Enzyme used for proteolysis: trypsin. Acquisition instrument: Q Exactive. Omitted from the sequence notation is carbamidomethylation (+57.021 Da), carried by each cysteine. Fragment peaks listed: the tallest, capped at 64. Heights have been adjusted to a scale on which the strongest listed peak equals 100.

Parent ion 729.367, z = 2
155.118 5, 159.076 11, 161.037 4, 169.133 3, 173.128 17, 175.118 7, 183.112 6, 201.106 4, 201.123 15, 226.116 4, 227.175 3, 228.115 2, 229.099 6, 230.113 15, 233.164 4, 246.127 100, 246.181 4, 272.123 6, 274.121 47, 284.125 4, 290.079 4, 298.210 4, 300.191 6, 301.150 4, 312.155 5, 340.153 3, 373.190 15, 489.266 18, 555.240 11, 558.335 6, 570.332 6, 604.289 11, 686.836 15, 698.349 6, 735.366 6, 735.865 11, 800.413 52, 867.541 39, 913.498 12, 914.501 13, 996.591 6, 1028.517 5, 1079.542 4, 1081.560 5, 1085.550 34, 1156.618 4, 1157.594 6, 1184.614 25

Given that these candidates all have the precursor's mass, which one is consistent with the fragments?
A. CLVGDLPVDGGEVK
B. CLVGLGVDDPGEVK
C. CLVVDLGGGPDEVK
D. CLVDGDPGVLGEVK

A, peptide CLVGDLPVDGGEVK. b and y ions matched in the spectrum: 10 for A, 6 for B, 5 for C and 6 for D.

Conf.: confident, 99%
Fragment matches: 246.13 a2; 246.18 y2; 272.12 int(VGD); 274.12 b2; 312.16 int(PVD); 373.19 b3; 489.27 y5; 555.24 int(PVDGGE); 604.29 y6; 800.41 y8; 913.50 y9; 914.50 y9 13C; 1028.52 y10; 1085.55 y11; 1184.61 y12
Apparently also in the isolation window: SAAACEPLVALGAAR/2 at m/z 728.88, with 159.08 b2; 175.12 y1; 230.11 b3; 301.15 b4; 558.34 y6; 867.54 y9; 1156.62 y11